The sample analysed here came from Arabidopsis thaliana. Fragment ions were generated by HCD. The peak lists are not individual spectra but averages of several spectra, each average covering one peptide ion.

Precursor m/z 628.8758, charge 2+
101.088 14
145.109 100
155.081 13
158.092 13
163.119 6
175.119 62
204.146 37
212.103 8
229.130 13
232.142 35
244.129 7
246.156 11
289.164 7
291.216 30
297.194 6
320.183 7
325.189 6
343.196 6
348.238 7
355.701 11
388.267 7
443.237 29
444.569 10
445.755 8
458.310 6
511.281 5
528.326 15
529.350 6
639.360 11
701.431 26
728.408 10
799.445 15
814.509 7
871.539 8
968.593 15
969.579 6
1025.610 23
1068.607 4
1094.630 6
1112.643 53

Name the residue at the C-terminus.
R = arginine.

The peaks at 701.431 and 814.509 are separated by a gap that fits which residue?
The observed gap, 113.078, agrees with the residue mass of leucine or isoleucine (L/I), 113.084.

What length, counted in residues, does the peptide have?
Residues: 12.

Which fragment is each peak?
145.109 = whole tag; 155.081 = internal GP; 158.092 = y1-NH3; 175.119 = y1; 204.146 = a1; 212.103 = internal GPG; 229.130 = y2-NH3; 232.142 = b1; 244.129 = internal TAA; 246.156 = y2; 289.164 = b2; 325.189 = internal GPGL; 343.196 = internal GLTA; 443.237 = b4; 458.310 = y4; 511.281 = internal PGLTAA; 529.350 = y5; 639.360 = b6-H2O; 701.431 = y7; 728.408 = b7; 799.445 = b8; 814.509 = y8; 871.539 = y9; 968.593 = y10; 1025.610 = y11

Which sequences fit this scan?
(+144.10)-SGPGLTAAVIAR, 0.99

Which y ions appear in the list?
y1, y2, y4, y5, y7, y8, y9, y10 and y11.